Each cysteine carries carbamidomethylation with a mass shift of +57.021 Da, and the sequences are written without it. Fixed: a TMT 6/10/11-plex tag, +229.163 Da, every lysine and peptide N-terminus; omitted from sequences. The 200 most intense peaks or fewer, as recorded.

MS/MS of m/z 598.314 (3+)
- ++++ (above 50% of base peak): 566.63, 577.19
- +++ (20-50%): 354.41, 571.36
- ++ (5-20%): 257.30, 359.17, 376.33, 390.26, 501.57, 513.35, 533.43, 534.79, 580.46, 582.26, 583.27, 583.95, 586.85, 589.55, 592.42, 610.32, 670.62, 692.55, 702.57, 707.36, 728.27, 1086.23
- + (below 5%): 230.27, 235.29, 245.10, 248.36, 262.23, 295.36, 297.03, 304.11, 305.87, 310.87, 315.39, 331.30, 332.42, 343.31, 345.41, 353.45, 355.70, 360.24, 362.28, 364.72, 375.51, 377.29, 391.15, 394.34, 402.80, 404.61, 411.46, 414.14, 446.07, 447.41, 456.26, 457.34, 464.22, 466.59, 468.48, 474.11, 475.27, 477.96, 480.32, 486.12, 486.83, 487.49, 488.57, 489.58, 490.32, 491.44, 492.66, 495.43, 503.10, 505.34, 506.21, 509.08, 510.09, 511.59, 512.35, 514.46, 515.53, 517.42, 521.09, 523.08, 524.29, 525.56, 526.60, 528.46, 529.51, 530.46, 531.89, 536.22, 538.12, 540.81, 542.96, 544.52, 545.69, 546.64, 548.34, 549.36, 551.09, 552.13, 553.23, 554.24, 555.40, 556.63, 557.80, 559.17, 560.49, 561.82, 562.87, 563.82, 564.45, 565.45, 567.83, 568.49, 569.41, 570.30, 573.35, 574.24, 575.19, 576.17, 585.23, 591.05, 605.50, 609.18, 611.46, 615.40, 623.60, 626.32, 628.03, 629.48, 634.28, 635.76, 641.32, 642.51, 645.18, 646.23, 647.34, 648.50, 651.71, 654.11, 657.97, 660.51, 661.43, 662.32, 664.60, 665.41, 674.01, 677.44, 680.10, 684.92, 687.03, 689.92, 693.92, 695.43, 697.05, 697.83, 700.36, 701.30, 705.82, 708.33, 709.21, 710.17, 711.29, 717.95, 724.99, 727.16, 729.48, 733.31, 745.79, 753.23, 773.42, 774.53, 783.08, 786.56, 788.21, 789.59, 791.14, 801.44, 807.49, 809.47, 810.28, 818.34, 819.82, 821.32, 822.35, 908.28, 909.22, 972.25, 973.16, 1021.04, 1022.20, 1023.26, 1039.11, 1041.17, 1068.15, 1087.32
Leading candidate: CPPGSPM[+15.9949]NPPHK
Probability: 99%
Alternative assignments: nothing close
Chemical formula: C72[13C]8H127N19[15N]2O21S2; Explained intensity: 33%; Backbone bonds with an ion: 8 of 11; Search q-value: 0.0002; From protein: Endothelin-converting enzyme 1 (ECE1, P42892)
Annotated peaks:
- y(8)++, 577.19
- y(4)++, 354.41
- b(5)+, 728.27
- y(11)++, 702.57
- y(3)+, 610.32
- b(8)-H2O++, 534.79
- y(7)++, 533.43
- y(4)+, 707.36
- b(1)+, 390.26
- y(1)+, 376.33
- y(2)+, 513.35
- y(3)+ iso1, 611.46
- y(4)+ iso1, 708.33
- b(4)+, 641.32
- y(5)+, 821.32
- b(7)+, 972.25
- y(1)+ iso1, 377.29
- y(2)+ iso1, 514.46
- b(1)+ iso1, 391.15
- b(4)+ iso1, 642.51
- b(7)+ iso1, 973.16
- y(5)+ iso1, 822.35

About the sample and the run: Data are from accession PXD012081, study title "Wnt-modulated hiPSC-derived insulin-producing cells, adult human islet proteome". Organism: Homo sapiens. Conditions of this sample: run type: fraction series; material: hiPSC-derived pancreatic endocrine cells and adult pancreatic islets (mixed in TMT pool); extract: basic pH reversed-phase peptide fraction. Proteolysis: trypsin. The instrument was Orbitrap Fusion, and the fragmentation method was CID. MS2 resolution: low (0.5 m/z tolerance).